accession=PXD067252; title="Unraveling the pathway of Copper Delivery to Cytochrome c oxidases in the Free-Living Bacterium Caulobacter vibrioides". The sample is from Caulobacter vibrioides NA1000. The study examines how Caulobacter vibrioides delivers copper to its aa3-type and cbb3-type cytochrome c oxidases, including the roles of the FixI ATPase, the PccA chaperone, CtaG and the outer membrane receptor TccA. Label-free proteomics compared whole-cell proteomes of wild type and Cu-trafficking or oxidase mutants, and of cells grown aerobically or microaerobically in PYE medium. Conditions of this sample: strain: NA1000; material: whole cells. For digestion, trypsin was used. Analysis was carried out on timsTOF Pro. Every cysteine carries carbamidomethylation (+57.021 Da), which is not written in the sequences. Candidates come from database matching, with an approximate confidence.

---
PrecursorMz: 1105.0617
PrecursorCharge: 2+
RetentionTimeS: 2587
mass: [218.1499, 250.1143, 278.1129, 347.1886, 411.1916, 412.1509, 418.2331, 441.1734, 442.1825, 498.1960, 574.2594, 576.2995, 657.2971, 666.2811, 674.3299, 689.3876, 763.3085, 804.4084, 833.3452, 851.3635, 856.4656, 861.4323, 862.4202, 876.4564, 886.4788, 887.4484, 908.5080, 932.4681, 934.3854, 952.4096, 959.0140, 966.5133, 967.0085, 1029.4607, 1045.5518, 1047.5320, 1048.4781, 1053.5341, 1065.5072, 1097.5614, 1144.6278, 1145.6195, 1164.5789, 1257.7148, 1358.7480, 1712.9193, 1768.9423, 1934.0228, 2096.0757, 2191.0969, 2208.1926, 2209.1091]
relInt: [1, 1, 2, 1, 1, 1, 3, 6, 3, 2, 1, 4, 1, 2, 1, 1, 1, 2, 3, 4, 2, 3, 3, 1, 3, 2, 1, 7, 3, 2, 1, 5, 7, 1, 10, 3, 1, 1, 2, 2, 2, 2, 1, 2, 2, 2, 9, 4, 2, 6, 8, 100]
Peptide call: NYYGPANATLVLAGDISAAEAK (very high, 99%)
Elemental formula: C98H153N25O33
Calculated mass: 2208.1063 Da
Precursor error: +1.2 ppm
Backbone bonds with an ion: 16 of 21
From protein: M16 family peptidase (CCNA_02661, A0A0H3CB39)
Location: 239-260
Identified fragments: 2209.1091: precursor | 1045.5518: y11 | 1768.9423: y19 | 967.0085: y20^2+i | 932.4681: y10 | 441.1734: b3 | 966.5133: y20^2 | 576.2995: y6 | 851.3635: b8 | 833.3452: b8-18 | 861.4323: y9 | 418.2331: y4 | 952.4096: b9 | 278.1129: b2 | 666.2811: b6 | 498.1960: b4 | 1257.7148: y13 | 1144.6278: y12 | 856.4656: y18^2 | 1358.7480: y14 | 804.4084: y8 | 1065.5072: b10 | 1164.5789: b11 | 689.3876: y7 | 250.1143: a2 | 763.3085: b7-17 | 876.4564: y19-17^2 | 1048.4781: b10-17 | 347.1886: y3 | 218.1499: y2